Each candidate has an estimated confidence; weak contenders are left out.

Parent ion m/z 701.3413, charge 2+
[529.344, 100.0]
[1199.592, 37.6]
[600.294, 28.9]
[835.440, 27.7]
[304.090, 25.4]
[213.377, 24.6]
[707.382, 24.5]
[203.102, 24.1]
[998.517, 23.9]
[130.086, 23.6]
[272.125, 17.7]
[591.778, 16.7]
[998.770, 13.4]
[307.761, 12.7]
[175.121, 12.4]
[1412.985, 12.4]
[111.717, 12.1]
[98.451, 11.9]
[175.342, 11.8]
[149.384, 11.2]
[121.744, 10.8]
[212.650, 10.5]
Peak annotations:
- 707.382: y5
- 835.440: y6 +Q
- 998.517: y7 +Y
- 1199.592: y9 +SN
- 600.294: y9++
- 203.102: b2 +TT
- 130.086: y1-NH3
- 591.778: y9-NH3++
- 272.125: b3-H2O
Possible peptides:
#1 TTSNYQQEFRK: 90%
Modifications: none
Elemental formula: C60H92N18O21
Intensity explained: 45%
Cleavages seen: 4 of 10
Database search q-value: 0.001
Order taken from the database: S3-N4, Q7-K11

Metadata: Sample from Maribacter sp. MAR_2009_72. The sample: strain: MAR_2009_72 (DSM 29384); material: cells; medium: HaHa_100V with 0.3 g/L casamino acids; treatment: galactose; dose: 2 g/L; time: harvest at OD600 0.25. The proteins were cleaved with trypsin. Mass spectrometer: Q Exactive HF. Fragmentation method: HCD.